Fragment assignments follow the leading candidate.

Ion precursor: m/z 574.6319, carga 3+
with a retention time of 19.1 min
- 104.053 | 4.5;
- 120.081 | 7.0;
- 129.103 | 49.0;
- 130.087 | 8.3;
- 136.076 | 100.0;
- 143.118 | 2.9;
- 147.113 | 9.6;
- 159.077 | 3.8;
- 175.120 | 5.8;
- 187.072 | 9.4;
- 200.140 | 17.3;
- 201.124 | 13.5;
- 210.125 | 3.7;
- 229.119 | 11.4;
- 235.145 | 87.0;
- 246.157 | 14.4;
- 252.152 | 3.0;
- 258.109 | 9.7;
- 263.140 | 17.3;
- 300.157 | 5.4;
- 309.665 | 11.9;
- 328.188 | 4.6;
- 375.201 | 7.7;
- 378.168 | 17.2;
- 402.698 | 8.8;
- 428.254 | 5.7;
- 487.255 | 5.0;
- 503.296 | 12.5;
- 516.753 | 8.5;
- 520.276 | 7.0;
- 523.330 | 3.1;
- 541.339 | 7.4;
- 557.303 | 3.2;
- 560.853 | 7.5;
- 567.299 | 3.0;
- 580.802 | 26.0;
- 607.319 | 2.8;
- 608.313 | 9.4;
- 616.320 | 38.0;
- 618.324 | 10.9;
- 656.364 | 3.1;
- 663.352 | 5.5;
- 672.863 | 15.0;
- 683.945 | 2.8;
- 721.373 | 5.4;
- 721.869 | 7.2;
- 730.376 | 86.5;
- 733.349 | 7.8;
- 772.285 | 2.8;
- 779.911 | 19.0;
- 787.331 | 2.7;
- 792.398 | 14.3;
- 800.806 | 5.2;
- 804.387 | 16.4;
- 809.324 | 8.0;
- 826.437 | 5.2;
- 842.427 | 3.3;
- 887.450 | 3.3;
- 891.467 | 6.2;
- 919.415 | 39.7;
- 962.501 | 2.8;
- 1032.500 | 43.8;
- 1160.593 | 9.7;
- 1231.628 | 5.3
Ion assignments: 136.08 is immonium Y | 159.08 is int. DA-CO | 175.12 is y1 | 187.07 is int. DA | 200.14 is int. AK | 201.12 is int. DI-CO | 229.12 is int. DI | 235.15 is a2 | 246.16 is y2 | 252.15 is y4++ | 263.14 is b2 | 300.16 is int. DIA | 309.67 is y5++ | 328.19 is int. VDI | 375.20 is y3 | 378.17 is b3 | 402.70 is y7++ | 428.25 is int. DIAK | 487.26 is y13+++ | 503.30 is y4 | 516.75 is y9++ | 520.28 is y14+++ | 580.80 is y10++ | 607.32 is y11-H2O++ | 616.32 is y11++ | 618.32 is y5 | 672.86 is y12++ | 721.37 is y13-H2O++ | 721.87 is y13-NH3++ | 730.38 is y13++ | 733.35 is y6 | 779.91 is y14++ | 804.39 is y7 | 919.42 is y8 | 1032.50 is y9 | 1160.59 is y10 | 1231.63 is y11
Peptide call: YVDIAKLDADDKEAR, confident, 99%
Modified residues: none; Molecular formula: C74H120N20O27; Calculated mass: 1720.8632 Da; Error: +6.2 ppm; Explained intensity: 79%; Backbone bonds with an ion: 14 of 14; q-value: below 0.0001; Protein: Lipoprotein, NLP/P60 family (DVU_0896, Q72DN3); Location: 361-375; Species: Nitratidesulfovibrio vulgaris; Measured neutral mass: 1720.874 Da; Order not shown by the fragments: none

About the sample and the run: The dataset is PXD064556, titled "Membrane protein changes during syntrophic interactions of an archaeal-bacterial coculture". The study covers Nitratidesulfovibrio vulgaris str. Hildenborough and Methanococcus maripaludis S2. Sample conditions: material: whole cells; medium: CCMA medium, anaerobic, 37 °C; time: stationary phase. Proteolytic enzyme: trypsin. Spectra from Orbitrap Exploris 480, fragmentation method HCD.